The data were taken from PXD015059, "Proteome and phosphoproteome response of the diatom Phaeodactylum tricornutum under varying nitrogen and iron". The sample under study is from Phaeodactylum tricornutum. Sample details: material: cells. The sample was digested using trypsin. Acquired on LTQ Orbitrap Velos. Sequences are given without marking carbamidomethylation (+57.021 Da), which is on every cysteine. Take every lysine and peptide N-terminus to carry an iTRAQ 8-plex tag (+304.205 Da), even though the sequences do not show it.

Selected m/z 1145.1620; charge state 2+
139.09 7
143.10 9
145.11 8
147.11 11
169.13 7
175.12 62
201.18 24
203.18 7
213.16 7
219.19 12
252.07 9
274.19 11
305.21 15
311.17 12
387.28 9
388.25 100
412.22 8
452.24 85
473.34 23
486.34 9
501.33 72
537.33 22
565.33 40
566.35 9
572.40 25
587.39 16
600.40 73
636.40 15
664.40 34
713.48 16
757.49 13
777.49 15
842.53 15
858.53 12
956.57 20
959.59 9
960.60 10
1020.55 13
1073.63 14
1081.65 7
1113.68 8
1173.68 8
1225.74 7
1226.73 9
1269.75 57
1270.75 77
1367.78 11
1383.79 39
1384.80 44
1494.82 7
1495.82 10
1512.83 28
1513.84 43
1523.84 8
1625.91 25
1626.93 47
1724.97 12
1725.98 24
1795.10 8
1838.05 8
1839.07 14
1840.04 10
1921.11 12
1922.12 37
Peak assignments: {"175.12": "y1 +R", "274.19": "y2 +V", "387.28": "y3 +L", "486.34": "y4 +V", "587.39": "y5 +T", "757.49": "y7 +AV", "858.53": "y8 +T", "959.59": "y9 +T", "1073.63": "y10 +N", "1269.75": "y12 +PV", "1383.79": "y13 +N", "1512.83": "y14 +E", "1625.91": "y15 +I", "1724.97": "y16 +V", "1838.05": "y17 +L", "452.24": "b1 +M[Oxidation]", "565.33": "b2 +L", "664.40": "b3 +V", "777.49": "b4 +I", "1020.55": "b6 +EN", "1494.82": "y14-H2O", "1495.82": "y14-NH3", "501.33": "b2-CH4SO", "600.40": "b3-CH4SO", "713.48": "b4-CH4SO", "842.53": "b5-CH4SO", "956.57": "b6-CH4SO", "1367.78": "b10-CH4SO", "537.33": "a2", "636.40": "a3", "311.17": "internal NPV", "412.22": "internal PVNT", "305.21": "cleaved tag", "1270.75": "y12+i", "1384.80": "y13+i", "1513.84": "y14+i", "1626.93": "y15+i", "1725.98": "y16+i"}
Suggested sequence: M[Oxidation]LVIENPVNTTAVTVLVR
Assignment confidence: 0.99
Modified residues: oxidation on M1
Formula: C94[13C]7H177N26[15N]O30S
Calculated mass: 2288.3081 Da
Precursor mass error: +0.6 ppm
Explained intensity: 72%
Bonds covered: 15 of 17
Taxon: Phaeodactylum tricornutum
Neutral mass: 2288.309 Da
Order not fixed by the main ion series: P7-V8, A12-V13